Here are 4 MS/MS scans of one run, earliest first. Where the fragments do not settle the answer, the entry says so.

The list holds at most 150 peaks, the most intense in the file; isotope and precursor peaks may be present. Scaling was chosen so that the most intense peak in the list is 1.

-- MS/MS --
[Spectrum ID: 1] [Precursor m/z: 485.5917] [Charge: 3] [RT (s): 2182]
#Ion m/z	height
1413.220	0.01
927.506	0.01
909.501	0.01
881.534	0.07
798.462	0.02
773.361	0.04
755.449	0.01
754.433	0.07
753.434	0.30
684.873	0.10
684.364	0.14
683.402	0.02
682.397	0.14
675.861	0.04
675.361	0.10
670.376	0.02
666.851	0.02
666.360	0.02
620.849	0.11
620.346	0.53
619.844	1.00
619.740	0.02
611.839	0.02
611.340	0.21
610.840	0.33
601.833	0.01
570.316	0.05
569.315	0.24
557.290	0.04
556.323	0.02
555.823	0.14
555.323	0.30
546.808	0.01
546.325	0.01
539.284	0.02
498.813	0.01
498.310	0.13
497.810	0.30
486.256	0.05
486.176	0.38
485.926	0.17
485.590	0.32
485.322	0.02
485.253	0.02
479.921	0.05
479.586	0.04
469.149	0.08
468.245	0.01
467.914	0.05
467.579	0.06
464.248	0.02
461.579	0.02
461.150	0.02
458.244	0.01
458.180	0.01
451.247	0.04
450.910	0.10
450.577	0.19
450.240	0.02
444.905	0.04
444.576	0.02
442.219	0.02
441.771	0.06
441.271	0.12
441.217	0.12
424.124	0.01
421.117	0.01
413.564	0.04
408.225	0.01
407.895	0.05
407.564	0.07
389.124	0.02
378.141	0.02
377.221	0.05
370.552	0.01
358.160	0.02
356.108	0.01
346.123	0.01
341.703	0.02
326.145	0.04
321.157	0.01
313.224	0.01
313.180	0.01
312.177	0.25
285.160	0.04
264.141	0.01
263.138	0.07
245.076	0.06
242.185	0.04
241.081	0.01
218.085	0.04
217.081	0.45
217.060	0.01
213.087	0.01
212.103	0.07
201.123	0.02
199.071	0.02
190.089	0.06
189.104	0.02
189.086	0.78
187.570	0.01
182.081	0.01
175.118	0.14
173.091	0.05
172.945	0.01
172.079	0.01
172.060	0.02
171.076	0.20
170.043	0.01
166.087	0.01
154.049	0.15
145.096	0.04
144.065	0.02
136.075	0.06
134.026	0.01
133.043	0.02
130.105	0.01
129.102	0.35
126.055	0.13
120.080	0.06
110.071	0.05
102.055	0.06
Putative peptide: SEEDLKAIKEHR - almost certain, 99%
Theoretical neutral mass: 1453.7525 Da | Precursor neutral mass: 1453.753 Da | Residues the ladder does not order: none
Marked peaks:
mz,ion
102.055,imm E
110.071,imm H
175.118,y1
189.086,a2
190.089,a2 isotope
199.071,b2-H2O
217.081,b2
218.085,b2 isotope
242.185,internal LK
245.076,internal ED
285.160,y4 2+
312.177,y2
313.180,y2 isotope
313.224,internal LKA
341.703,y5 2+
346.123,b3
358.160,internal EDL
370.552,y9 3+
377.221,y6 2+
413.564,y10 3+
441.217,y3
441.271,y7 2+
441.771,y7 2+ isotope
442.219,y3 isotope
461.150,b4
479.586,parent-H2O 3+
479.921,parent-H2O 3+ isotope
485.590,parent 3+
485.926,parent 3+ isotope
486.256,internal EDLK
497.810,y8 2+
498.310,y8 2+ isotope
498.813,y8 2+ 2nd isotope
546.808,y9-NH3 2+
555.323,y9 2+
555.823,y9 2+ isotope
556.323,y9 2+ 2nd isotope
569.315,y4
570.316,y4 isotope
610.840,y10-H2O 2+
611.340,y10-H2O 2+ isotope
611.839,y10-H2O 2+ 2nd isotope
619.844,y10 2+
620.346,y10 2+ isotope
620.849,y10 2+ 2nd isotope
675.361,y11-H2O 2+
675.861,y11-H2O 2+ isotope
682.397,y5
683.402,y5 isotope
684.364,y11 2+
753.434,y6
754.433,y6 isotope
773.361,b7
881.534,y7

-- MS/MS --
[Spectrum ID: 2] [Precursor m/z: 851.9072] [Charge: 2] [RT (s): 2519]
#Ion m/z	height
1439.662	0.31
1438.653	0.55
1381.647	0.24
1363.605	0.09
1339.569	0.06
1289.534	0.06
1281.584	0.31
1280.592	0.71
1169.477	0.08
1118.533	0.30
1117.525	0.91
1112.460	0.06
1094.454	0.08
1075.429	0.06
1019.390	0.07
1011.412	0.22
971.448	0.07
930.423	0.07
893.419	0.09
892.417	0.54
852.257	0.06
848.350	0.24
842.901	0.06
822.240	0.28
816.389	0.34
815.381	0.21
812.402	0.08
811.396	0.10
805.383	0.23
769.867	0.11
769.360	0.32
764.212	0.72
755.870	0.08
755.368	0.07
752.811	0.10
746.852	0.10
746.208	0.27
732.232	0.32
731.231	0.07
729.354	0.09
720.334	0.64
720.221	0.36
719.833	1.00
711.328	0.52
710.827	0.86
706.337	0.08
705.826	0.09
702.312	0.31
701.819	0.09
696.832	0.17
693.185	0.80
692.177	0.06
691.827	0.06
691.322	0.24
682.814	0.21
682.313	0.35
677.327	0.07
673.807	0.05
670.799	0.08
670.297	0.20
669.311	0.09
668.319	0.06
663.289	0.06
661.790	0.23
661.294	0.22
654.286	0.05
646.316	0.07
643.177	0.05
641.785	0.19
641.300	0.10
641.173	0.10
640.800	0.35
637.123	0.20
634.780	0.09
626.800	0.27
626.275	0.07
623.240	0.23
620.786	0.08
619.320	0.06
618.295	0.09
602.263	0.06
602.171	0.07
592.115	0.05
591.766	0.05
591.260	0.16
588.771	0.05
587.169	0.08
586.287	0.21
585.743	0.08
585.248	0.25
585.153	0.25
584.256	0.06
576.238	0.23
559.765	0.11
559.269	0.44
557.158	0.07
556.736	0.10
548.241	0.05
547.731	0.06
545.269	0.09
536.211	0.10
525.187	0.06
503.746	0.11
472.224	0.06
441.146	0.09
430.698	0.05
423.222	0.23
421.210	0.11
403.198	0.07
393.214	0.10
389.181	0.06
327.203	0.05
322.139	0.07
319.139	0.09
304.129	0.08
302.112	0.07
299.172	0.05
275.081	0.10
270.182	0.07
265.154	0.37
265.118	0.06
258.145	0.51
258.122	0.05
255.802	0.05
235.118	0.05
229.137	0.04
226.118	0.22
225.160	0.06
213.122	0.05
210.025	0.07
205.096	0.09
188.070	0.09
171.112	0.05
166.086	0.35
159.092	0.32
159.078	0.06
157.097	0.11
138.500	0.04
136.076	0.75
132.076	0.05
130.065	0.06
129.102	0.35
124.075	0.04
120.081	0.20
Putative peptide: LGVPHDGESPQYTGVF - almost certain, 99%
Theoretical neutral mass: 1701.7999 Da | Precursor neutral mass: 1701.800 Da | Residues the ladder does not order: L1-G2, P4-D6, G7-E8, P10-Q11
Marked peaks:
mz,ion
120.081,imm F
129.102,internal GV-CO
136.076,imm Y
157.097,internal GV
159.078,internal TG
166.086,y1
171.112,b2
226.118,internal PQ
235.118,internal PH
258.145,internal TGV
265.118,internal YT
265.154,y2
270.182,b3
304.129,internal YTG-H2O
322.139,internal YTG
389.181,internal PQY
403.198,b8 2+
421.210,internal YTGV
423.222,y4
536.211,internal PHDGE
559.269,b11 2+
559.765,b11 2+ isotope
586.287,y5
619.320,b6
623.240,internal PHDGES
640.800,b12 2+
641.300,b12 2+ isotope
646.316,internal PQYTGV
682.313,b13-H2O 2+
682.814,b13-H2O 2+ isotope
691.322,b13 2+
691.827,b13 2+ isotope
710.827,b14-H2O 2+
711.328,b14-H2O 2+ isotope
719.833,b14 2+
720.334,b14 2+ isotope
769.360,b15 2+
769.867,b15 2+ isotope
805.383,b8
811.396,y7
812.402,y7 isotope
842.901,parent-H2O 2+
892.417,b9
893.419,b9 isotope
971.448,b10-H2O
1117.525,b11
1118.533,b11 isotope
1280.592,b12
1281.584,b12 isotope
1381.647,b13
1438.653,b14
1439.662,b14 isotope

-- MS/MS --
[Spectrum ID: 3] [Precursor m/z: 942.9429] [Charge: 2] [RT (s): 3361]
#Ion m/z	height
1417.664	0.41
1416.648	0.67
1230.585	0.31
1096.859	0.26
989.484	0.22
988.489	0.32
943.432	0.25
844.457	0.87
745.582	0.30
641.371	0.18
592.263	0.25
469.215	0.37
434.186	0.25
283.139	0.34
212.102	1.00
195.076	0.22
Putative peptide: NPAWWGGQPIWHTATY - highly likely, 90%
Theoretical neutral mass: 1883.8744 Da | Precursor neutral mass: 1883.871 Da | Residues the ladder does not order: N1-P2, G6-Q8, P9-W11, H12-Y16
Marked peaks:
mz,ion
195.076,b2-NH3
212.102,b2
283.139,b3
469.215,b4
592.263,y5
988.489,y8
989.484,y8 isotope
1230.585,y11
1416.648,y12

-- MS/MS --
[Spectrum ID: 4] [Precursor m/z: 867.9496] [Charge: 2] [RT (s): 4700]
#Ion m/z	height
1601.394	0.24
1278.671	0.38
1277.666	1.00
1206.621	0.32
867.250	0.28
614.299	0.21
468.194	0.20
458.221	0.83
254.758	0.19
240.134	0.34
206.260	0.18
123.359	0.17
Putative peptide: QISEPLAAADIPAYYI - less likely, 30%
Precursor neutral mass: 1733.885 Da
Marked peaks:
mz,ion
458.221,b4
1206.621,b12
1277.666,b13
1278.671,b13 isotope

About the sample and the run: The peptide ions were fragmented by HCD.